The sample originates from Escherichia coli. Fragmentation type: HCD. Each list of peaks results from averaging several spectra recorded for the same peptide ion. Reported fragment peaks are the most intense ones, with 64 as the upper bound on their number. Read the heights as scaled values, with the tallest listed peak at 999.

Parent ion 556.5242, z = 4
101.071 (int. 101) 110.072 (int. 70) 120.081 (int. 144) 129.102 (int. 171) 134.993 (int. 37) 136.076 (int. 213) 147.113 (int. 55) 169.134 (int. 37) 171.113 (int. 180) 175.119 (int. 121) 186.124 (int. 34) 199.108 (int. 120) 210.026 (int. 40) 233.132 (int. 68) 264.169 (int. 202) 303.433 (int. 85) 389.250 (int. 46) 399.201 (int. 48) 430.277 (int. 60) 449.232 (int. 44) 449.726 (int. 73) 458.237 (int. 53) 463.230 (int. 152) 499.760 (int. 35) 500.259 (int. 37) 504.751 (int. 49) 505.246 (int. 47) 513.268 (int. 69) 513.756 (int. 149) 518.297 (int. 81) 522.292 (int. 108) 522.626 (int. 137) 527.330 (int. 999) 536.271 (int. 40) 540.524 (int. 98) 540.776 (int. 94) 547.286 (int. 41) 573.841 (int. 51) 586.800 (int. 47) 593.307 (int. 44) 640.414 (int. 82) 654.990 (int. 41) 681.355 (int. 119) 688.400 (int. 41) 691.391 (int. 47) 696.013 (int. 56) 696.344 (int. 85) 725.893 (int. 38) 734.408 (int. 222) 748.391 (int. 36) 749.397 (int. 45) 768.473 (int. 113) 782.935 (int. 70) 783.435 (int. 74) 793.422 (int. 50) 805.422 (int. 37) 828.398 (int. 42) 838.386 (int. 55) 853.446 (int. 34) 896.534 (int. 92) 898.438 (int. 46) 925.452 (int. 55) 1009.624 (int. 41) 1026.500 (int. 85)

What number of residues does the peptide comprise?
Number of residues: 17.

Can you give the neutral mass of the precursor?
The m/z less the proton mass (1.00728), all multiplied by 4, is 2222.068 Da.

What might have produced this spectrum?
M(+15.99)IIRDENYFTDKYELTR (99%)

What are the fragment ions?
y1 = 175.119 | y3 = 389.250 | y4 = 518.297 | y5 = 681.355 | y8++ = 513.268 | y9++ = 586.800 | y14++++ = 463.230 | y15+++ = 654.990 | y3-H2O++ = 186.124 | y8-NH3++ = 504.751 | y13-H2O++ = 838.386 | a2 = 233.132 | precursor-CH4SO++++ = 540.524 | imm. F = 120.081 | imm. Y = 136.076 | y8-NH3++ isotope = 505.246 | precursor-CH4SO++++ isotope = 540.776